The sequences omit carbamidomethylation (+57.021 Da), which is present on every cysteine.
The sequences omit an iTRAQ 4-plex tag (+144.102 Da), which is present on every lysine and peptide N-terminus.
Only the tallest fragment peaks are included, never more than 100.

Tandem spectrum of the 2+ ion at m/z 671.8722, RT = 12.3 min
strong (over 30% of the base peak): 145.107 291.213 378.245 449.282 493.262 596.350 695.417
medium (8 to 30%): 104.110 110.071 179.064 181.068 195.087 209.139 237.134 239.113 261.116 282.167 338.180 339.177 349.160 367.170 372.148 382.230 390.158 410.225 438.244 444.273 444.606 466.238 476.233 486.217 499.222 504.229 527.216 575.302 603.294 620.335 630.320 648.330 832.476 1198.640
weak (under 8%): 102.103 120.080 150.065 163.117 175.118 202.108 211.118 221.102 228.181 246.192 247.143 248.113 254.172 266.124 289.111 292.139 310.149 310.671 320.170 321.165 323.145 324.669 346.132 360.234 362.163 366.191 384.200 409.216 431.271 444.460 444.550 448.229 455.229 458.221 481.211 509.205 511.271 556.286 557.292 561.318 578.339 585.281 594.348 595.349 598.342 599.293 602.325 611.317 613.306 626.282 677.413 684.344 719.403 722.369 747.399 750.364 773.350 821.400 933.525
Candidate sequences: {"HGATHVFASK": 0.99}
PTMs: only the fixed ones | Formula: C55[13C]6H95N17[15N]2O15 | Precursor error: -7.3 ppm | Matched intensity: 59% | Cleavages seen: 8 of 9 | Neutral mass: 1341.730 Da
What each peak is: 291.213 y1 | 378.245 y2 | 449.282 y3 | 596.350 y4 | 695.417 y5 | 832.476 y6 | 933.525 y7 | 282.167 b1 | 410.225 b3 | 511.271 b4 | 648.330 b5 | 324.669 b5++ | 747.399 b6 | 360.234 y2-H2O | 431.271 y3-H2O | 578.339 y4-H2O | 677.413 y5-H2O | 493.262 b4-H2O | 630.320 b5-H2O | 254.172 a1 | 382.230 a3 | 620.335 a5 | 719.403 a6 | 209.139 internal HV-CO | 211.118 internal TH-CO | 221.102 internal TH-H2O | 237.134 internal HV | 239.113 internal TH | 247.143 internal VF | 292.139 internal ATH-H2O | 310.149 internal ATH | 320.170 internal THV-H2O | 338.180 internal THV | 367.170 internal GATH | 384.200 internal HVF | 409.216 internal ATHV | 110.071 imm(H) | 120.080 imm(F) | 145.107 cleaved tag

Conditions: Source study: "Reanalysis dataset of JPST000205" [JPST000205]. organism=Homo sapiens. iTRAQ 4-plex labelled peptides from HCT116 clones, SCX fractionation, reversed-phase LC-MS/MS on LTQ Orbitrap Velos with HCD (and CID) fragmentation. Sample conditions: strain: HCT116; material: cells; health: colorectal cancer; itraq mix: metastatic clone (116, 117) vs non-metastatic parent clone (114, 115). Protein cleavage by trypsin. Note that the instrument was LTQ Orbitrap Velos.